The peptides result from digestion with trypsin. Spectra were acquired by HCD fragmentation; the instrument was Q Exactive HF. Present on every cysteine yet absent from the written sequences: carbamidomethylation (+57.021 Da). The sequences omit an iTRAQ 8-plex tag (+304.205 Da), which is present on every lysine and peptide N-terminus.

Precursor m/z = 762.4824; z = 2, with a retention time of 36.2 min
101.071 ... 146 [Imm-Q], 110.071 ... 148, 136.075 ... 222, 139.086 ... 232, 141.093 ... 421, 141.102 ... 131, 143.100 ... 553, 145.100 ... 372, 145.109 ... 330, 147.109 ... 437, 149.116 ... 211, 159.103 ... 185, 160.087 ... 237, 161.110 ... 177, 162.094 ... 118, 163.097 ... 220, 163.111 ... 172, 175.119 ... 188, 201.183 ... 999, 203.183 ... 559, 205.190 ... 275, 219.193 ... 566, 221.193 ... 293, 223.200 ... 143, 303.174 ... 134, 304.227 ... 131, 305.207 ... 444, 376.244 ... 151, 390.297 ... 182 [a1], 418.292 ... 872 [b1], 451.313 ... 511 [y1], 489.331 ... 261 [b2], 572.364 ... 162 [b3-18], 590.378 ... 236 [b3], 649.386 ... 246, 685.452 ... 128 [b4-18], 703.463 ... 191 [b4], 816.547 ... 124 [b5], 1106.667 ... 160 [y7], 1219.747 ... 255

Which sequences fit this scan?
IATILEQK
Estimated confidence: high
Runners-up: none found

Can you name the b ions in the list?
b1, b2, b3, b4 and b5.

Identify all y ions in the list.
y1 and y7.

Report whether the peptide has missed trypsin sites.
None present.

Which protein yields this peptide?
inositol-phosphate phosphatase (MAE_12590, B0JT37), residues 205 to 212.